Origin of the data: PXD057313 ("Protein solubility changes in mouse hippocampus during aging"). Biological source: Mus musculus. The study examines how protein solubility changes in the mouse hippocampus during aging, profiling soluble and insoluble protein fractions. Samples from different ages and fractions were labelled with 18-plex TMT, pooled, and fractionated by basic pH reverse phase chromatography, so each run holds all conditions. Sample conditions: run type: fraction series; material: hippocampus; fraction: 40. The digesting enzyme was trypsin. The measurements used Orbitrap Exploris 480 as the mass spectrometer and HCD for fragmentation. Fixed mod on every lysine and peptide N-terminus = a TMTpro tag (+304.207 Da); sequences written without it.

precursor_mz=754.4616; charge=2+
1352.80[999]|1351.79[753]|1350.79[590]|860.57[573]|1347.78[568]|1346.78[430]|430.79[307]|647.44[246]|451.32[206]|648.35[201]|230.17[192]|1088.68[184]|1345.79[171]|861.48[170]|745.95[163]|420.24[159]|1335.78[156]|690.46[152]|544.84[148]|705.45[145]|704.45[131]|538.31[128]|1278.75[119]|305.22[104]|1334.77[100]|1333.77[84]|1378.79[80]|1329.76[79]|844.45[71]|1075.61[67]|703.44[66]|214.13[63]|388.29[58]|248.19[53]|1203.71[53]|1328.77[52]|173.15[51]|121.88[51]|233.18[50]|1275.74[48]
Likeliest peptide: DIDGRPVK [moderate]
Observed mass: 1506.909 Da
Peaks accounted for: 860.57 [y5+] | 430.79 [y5++] | 647.44 [y3+] | 451.32 [y1+] | 648.35 [b3+] | 1088.68 [y7+] | 861.48 [b5+] | 745.95 [parent-NH3++] | 420.24 [b1+] | 544.84 [y7++] | 305.22 [intact tag] | 844.45 [b5-NH3+]